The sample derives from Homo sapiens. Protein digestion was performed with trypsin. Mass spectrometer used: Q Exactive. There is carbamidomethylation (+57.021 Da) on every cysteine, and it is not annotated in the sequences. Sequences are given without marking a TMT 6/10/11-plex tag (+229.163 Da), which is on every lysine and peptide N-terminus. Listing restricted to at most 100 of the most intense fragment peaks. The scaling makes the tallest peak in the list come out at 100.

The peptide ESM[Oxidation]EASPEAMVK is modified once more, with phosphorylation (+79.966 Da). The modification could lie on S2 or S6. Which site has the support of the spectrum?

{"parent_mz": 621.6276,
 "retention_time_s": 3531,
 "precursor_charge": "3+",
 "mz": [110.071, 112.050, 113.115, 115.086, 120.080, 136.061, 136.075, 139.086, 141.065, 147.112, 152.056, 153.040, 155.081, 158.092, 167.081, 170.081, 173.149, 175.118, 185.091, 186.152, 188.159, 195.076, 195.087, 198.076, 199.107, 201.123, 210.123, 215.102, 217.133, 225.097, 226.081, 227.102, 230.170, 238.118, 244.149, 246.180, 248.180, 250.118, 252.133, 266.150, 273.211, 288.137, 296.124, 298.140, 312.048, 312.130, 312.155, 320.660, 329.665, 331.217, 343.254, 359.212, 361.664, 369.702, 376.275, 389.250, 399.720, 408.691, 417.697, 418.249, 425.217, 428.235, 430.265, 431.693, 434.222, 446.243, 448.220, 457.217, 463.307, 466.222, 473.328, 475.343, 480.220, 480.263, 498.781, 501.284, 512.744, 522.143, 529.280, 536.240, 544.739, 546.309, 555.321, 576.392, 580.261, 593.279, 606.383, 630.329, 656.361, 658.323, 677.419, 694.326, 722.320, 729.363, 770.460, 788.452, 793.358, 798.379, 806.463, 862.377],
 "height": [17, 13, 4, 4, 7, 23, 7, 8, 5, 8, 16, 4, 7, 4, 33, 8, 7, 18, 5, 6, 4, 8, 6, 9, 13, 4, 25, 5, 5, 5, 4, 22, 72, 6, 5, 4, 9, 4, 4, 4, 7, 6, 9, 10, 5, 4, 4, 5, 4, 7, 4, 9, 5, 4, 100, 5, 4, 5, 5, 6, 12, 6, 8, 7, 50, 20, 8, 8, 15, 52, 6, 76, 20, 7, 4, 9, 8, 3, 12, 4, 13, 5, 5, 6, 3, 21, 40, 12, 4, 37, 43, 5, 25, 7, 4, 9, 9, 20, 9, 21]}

The observation of b2 at 446.243, b3 at 593.279 and b4 at 722.320 is consistent with S6 and inconsistent with S2. The site is S6, that is, ESM[Oxidation]EAS[Phospho]PEAMVK.

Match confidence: firm, 99%
Interpreted peaks: 376.275 = y1, 475.343 = y2, 606.383 = y3, 677.419 = y4, 806.463 = y5, 359.212 = b1, 446.243 = b2, 593.279 = b3, 722.320 = b4, 793.358 = b5, 788.452 = y5-H2O, 428.235 = b2-H2O, 529.280 = b3-CH4SO, 658.323 = b4-CH4SO, 729.363 = b5-CH4SO, 862.377 = b6-H3PO4, 331.217 = a1, 418.249 = a2, 694.326 = a4, 298.140 = internal PEA, 230.170 = tag ion